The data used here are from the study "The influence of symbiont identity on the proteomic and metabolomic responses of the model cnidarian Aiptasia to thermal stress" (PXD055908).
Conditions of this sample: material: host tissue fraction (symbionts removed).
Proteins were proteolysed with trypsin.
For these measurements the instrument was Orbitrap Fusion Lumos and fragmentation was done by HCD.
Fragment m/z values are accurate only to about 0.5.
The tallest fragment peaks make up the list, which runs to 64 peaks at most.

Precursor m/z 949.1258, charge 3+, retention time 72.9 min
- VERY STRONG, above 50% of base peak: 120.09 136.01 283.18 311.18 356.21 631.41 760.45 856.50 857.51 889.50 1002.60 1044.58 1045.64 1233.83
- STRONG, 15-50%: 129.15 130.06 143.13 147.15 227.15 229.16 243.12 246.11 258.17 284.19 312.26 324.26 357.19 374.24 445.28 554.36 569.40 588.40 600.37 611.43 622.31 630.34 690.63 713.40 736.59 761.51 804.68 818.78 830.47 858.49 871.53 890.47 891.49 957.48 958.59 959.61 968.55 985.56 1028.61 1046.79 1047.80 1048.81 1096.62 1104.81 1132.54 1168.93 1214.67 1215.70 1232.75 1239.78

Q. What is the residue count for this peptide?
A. Peptide length = 25 residues.

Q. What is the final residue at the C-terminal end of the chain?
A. K (lysine).

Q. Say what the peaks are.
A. 120.09 [immonium F] | 129.15 [y1-H2O] | 136.01 [immonium Y] | 147.15 [y1] | 246.11 [y2] | 283.18 [a2] | 311.18 [b2] | 374.24 [y3] | 445.28 [y4] | 622.31 [b5] | 631.41 [y6] | 760.45 [y7] | 871.53 [y8-H2O] | 889.50 [y8] | 890.47 [y8 13C] | 1002.60 [y9] | 1232.75 [y11]

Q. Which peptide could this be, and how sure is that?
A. FYTPLLLYEEAGSETELEEGEAQVK
Confidence: firm, 99%
Lower-ranked matches: none close

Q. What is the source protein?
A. WASH complex subunit 4 (A0A913XAY9), residues 108 to 132.